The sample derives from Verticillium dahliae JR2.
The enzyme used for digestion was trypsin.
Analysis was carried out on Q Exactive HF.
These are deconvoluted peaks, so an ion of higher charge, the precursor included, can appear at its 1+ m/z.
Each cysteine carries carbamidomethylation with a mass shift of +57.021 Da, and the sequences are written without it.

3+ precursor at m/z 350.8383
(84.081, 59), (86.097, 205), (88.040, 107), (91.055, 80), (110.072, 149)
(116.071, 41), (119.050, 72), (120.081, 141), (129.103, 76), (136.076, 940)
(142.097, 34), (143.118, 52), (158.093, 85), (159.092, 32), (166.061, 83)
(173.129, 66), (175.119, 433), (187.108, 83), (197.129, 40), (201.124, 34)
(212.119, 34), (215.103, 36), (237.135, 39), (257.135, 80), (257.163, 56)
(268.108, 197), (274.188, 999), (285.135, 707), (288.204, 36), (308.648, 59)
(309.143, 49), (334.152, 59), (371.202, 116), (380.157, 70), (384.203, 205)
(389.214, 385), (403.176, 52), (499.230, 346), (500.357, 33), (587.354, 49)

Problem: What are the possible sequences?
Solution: FHVDYDVR [high]

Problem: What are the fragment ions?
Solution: [(274.188, "y2"), (136.076, "Y immonium"), (285.135, "b2"), (175.119, "y1"), (389.214, "y3"), (499.230, "b4"), (384.203, "b3"), (110.072, "H immonium"), (120.081, "F immonium"), (371.202, "y3-H2O"), (88.040, "D immonium"), (158.093, "y1-NH3"), (187.108, "internal VD-CO"), (380.157, "b6-H2O++"), (257.163, "y2-NH3"), (237.135, "internal HV"), (215.103, "internal VD")]

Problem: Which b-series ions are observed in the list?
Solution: b2, b3 and b4.

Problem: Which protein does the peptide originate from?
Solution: Lysine--tRNA ligase (BJF96_g2859, A0A2J8CAE0), residues 102 to 109.

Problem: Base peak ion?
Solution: The peak at m/z 274.188 is y2: the last 2 residues (VR), charge 1+.